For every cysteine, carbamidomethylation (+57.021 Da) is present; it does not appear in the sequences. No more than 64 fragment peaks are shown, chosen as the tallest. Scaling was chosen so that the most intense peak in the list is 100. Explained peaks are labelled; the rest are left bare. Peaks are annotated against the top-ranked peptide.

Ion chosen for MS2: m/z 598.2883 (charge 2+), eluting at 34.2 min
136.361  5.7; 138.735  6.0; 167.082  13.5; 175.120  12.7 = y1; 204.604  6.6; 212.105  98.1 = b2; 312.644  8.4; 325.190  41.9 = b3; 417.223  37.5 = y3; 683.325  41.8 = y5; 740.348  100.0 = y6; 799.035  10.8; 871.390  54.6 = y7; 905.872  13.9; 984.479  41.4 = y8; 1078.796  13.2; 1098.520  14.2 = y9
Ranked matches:
  PNLMGHENQR - 0.99
Monoisotopic mass: 1194.5564 Da
Bond coverage: 7 of 9
From protein: Frizzled-10 (FZD10, Q9ULW2)
Residues: 53-62
Organism: Homo sapiens
Precursor neutral mass: 1194.562 Da
Order not fixed by the main ion series: H6-E7, N8-Q9

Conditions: Derived from Homo sapiens. Fragmentation was carried out by HCD.